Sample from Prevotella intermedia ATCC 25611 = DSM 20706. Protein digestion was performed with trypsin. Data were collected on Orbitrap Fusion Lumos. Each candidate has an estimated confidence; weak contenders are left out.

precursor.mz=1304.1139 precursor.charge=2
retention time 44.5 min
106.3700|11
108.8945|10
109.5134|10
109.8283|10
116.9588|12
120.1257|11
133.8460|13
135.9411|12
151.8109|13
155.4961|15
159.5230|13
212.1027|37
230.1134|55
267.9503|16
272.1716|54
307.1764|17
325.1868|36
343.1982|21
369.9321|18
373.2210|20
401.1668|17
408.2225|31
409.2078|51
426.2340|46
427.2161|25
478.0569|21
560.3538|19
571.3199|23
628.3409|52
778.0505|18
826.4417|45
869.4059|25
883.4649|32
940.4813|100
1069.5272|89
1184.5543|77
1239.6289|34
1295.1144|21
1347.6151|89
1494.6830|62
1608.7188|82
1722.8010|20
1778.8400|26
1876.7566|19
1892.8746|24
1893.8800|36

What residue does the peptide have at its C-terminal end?
Arginine, symbol R.

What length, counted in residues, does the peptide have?
25 amino acid residues.

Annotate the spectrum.
272.1716 → y2 +PR
373.2210 → y3 +T
571.3199 → y5 +PT
628.3409 → y6 +G
826.4417 → y8 +PT
883.4649 → y9 +G
940.4813 → y10 +G
1069.5272 → y11 +E
1184.5543 → y12 +D
1347.6151 → y13 +Y
1494.6830 → y14 +F
1608.7188 → y15 +N
1778.8400 → y17 +GI
1892.8746 → y18 +N
230.1134 → b2 +QT
343.1982 → b3 +I
212.1027 → b2-H2O
325.1868 → b3-H2O
426.2340 → b4-H2O
427.2161 → b4-NH3
869.4059 → b9-NH3
1295.1144 → prec-H2O 2+
1893.8800 → y18 iso1

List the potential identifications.
QTITVGDNGINFYDEGGPTGPTTPR - secure, 99%

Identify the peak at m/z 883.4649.
The identity of the m/z 883.4649 peak is y9: the last 9 residues (GPTGPTTPR), charge 1+.